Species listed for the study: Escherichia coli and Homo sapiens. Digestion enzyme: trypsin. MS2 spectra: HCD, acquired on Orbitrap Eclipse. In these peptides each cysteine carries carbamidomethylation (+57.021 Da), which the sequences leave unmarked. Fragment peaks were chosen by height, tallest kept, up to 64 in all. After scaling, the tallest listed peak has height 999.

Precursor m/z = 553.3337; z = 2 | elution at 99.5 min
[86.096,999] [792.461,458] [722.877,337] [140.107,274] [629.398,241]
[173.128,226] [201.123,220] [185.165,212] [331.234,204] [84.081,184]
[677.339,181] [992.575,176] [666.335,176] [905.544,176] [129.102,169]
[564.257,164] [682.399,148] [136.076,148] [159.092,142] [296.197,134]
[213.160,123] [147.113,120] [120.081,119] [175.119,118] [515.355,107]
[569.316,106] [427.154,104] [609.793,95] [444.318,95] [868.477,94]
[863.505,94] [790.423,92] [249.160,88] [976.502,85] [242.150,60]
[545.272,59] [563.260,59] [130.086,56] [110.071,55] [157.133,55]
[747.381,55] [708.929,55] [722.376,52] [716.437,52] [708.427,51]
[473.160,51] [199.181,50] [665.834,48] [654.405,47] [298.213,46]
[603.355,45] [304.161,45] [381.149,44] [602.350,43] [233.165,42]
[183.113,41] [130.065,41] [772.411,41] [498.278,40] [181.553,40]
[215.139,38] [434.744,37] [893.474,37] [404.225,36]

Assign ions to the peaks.
Imm-L/I (86.10) | y6 (792.46) | y5 (629.40) | a2 (173.13) | b2 (201.12) | y2 (331.23) | Imm-K-NH3 (84.08) | y8 (992.58) | y7 (905.54) | y1-H2O (129.10) | Imm-Y (136.08) | b3-H2O (296.20) | y1 (147.11) | y4 (515.36) | y3 (444.32) | y1-NH3 (130.09) | int LK[+56.0262] (298.21) | b2-H2O (183.11)

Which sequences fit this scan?
LSIYNALK[+56.0262]K
Match probability: 90%
Not ruled out: none

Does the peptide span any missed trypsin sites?
Missed cleavages: none.

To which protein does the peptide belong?
Plectin (PLEC, Q15149, Homo sapiens), residues 3175 to 3183.